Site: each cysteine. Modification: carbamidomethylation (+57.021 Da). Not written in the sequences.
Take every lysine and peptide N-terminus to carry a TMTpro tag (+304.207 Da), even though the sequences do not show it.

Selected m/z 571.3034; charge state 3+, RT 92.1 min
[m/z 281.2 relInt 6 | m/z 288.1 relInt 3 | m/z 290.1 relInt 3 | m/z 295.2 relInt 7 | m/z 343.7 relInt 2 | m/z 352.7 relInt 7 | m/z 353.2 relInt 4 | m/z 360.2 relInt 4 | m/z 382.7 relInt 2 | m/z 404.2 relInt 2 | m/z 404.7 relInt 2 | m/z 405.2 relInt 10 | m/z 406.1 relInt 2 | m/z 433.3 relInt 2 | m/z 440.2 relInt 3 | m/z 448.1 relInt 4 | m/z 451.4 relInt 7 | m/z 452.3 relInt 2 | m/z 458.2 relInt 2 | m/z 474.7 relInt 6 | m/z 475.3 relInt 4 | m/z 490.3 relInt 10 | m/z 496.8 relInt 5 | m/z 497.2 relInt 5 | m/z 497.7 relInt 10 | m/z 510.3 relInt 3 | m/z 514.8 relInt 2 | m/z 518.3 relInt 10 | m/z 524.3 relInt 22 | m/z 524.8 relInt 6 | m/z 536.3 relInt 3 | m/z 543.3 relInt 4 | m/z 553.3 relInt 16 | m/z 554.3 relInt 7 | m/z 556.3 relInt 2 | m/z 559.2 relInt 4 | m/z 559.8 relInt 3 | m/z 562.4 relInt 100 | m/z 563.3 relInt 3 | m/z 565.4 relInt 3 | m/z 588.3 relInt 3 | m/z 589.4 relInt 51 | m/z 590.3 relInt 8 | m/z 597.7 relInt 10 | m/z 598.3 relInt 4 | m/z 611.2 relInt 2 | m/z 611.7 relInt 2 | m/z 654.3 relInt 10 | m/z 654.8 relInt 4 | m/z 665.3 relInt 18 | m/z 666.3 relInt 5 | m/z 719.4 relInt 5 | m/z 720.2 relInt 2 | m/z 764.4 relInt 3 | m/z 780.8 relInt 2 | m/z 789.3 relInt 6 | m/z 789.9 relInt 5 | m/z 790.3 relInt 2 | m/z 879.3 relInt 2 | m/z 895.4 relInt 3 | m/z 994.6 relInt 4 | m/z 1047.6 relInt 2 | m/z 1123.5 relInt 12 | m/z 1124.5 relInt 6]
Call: QGVPFDVFLDDR - 0.99
Molecular formula: C72[13C]7H119N17[15N]2O23
Explained intensity: 65%
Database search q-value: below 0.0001
Protein match: Putative lipoprotein (KY5_3817c, A0A291QBK1)
Taxon: Streptomyces formicae
Precursor neutral mass: 1710.888 Da
Assignments:
ion	m/z
y2	290.1
y3	405.2
y3+i	406.1
b1	433.3
y7^2	440.2
b2	490.3
y4	518.3
b7^2	524.3
y9-H2O^2	553.3
y9^2	562.4
b3	589.4
b3+i	590.3
b8^2	597.7
b9^2	654.3
y5	665.3
y5+i	666.3
y6	764.4
y7	879.3
b7	1047.6
y9	1123.5
y9+i	1124.5

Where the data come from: In terms of species, the sample is from Streptomyces formicae. Experimental condition: material: whole-cell biomass; medium: SFM agar; time: 5 days growth. Protease: trypsin. Measured on Orbitrap Eclipse (CID). Low-resolution MS/MS; allow 0.5 m/z on fragment masses.